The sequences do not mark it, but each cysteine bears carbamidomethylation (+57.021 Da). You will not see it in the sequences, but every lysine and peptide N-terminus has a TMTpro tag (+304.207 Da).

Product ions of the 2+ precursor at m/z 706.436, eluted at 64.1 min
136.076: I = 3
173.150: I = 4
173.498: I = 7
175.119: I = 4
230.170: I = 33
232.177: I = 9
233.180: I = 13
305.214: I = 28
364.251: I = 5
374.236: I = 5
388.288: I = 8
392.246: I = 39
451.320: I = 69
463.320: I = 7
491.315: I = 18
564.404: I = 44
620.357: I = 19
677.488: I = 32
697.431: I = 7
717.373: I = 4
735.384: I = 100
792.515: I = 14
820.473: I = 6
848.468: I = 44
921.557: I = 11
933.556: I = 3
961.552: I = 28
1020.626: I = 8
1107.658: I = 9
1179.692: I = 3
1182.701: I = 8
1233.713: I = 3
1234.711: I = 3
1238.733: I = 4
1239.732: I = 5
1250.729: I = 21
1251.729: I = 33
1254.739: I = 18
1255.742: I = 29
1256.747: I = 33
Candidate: SIDDLLK [45%]; or SLDDIIK [45%]
These differ only by I and L, which have the same mass.
Peak identities (first sequence): tag ion 305.214; a1 364.251; b1 392.246; y1 451.320; y2 564.404; b3 620.357; y3 677.488; precursor-18^2+ 697.431; b4-18 717.373; b4 735.384; y4 792.515; a5 820.473; b5 848.468; a6 933.556; b6 961.552; y6 1020.626

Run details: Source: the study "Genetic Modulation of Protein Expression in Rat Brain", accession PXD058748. In terms of species, the sample is from Rattus norvegicus. Sample details: material: whole brain. For digestion, trypsin was used. These are HCD spectra acquired on Orbitrap Fusion.